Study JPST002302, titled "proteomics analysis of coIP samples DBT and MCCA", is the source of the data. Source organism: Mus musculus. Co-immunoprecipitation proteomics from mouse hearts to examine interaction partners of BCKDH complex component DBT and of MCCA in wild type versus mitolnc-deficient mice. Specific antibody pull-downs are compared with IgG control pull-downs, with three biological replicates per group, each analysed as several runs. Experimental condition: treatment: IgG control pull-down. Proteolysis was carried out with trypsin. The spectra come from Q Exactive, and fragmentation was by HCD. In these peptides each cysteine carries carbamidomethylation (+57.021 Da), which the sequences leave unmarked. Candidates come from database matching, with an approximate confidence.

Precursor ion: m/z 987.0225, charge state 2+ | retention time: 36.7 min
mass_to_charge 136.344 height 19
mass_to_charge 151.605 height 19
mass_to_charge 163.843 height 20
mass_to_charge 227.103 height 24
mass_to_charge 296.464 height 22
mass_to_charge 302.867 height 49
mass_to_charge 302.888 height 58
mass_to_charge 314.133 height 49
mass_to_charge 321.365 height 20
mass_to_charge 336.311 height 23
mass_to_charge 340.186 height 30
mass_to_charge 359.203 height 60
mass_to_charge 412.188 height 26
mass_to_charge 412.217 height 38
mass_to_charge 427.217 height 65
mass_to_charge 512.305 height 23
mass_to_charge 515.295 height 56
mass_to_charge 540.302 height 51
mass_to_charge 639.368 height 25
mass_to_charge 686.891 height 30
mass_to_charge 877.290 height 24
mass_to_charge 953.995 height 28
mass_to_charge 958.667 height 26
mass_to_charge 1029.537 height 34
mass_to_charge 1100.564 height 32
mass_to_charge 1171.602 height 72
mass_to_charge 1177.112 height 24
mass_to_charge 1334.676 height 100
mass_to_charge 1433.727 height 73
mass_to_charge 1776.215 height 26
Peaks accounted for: 359.20 [y3 +PSR] | 515.30 [y5 +GV] | 1029.54 [y10] | 1100.56 [y11 +A] | 1171.60 [y12 +A] | 1334.68 [y13 +Y] | 1433.73 [y14 +V] | 314.13 [b3 +SPQ(deam)] | 427.22 [b4 +L] | 540.30 [b5 +L] | 639.37 [b6 +V] | 512.31 [a5] | 227.10 [internal PQ(deam)] | 340.19 [internal PQ(deam)L]
Possible peptides: {"SPQ(deam)LLVYAATNLADGVPSR": "95%"}
PTMs: deamidation on Q3; Elemental formula: C87H141N23O29; Monoisotopic mass: 1972.0266 Da; Precursor error: +2.0 ppm; Matched intensity: 61%; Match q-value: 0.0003